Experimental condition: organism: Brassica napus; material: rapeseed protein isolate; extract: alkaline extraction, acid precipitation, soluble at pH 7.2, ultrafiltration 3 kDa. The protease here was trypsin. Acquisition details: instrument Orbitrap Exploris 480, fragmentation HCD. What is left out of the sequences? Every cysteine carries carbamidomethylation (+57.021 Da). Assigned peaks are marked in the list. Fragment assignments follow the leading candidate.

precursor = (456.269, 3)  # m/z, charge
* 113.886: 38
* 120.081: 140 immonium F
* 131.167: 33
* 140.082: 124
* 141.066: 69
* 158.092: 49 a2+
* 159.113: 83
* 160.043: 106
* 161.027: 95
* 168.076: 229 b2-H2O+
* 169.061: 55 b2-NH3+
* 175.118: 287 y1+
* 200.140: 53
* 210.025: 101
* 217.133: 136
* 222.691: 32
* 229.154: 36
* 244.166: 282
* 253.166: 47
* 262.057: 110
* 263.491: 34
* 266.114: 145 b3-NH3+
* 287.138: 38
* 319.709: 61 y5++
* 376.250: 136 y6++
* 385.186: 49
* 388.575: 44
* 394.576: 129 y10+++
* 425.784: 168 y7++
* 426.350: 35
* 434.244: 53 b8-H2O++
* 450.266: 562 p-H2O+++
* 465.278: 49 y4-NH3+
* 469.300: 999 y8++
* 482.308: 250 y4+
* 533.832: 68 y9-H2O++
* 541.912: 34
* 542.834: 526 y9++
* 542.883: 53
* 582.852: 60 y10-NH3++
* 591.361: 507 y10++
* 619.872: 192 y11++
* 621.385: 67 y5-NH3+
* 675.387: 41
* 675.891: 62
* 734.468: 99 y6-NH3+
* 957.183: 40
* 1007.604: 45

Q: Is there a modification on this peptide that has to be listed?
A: No reportable modification.

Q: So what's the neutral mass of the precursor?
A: That works out to 1365.785 Da: (m/z − 1.00728) × 3.

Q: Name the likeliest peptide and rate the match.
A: QGPFSVIRPPLR
Conf.: 0.99